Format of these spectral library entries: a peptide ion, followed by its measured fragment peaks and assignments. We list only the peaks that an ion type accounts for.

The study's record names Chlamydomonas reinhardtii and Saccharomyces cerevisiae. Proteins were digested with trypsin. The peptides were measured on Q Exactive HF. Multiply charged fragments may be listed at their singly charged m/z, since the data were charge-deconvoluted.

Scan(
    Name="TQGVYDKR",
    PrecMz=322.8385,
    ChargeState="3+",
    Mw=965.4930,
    peakList=[(72.08,38,"V immonium"),(74.06,69,"a1"),(84.04,34,"Q-NH3 immonium"),(84.08,14,"K-NH3 immonium"),(101.07,12,"Q immonium"),(112.09,5,"R-NH3 immonium"),(129.10,85,"int GV-CO"),(136.08,71,"Y immonium"),(143.60,4,"y2-NH3²⁺"),(157.10,11,"int GV"),(158.09,3,"y1-NH3"),(175.12,44,"y1"),(186.09,5,"int QG"),(212.10,3,"b2-H2O"),(230.11,6,"b2"),(279.10,6,"int YD"),(286.19,4,"y2-NH3"),(303.21,100,"y2"),(340.69,3,"y5²⁺"),(401.21,3,"y3-NH3"),(418.24,33,"y3"),(424.22,6,"y7-H2O²⁺"),(581.30,84,"y4"),(680.37,3,"y5"),(737.39,17,"y6"),(848.43,27,"y7-NH3")]
)
How sure: confident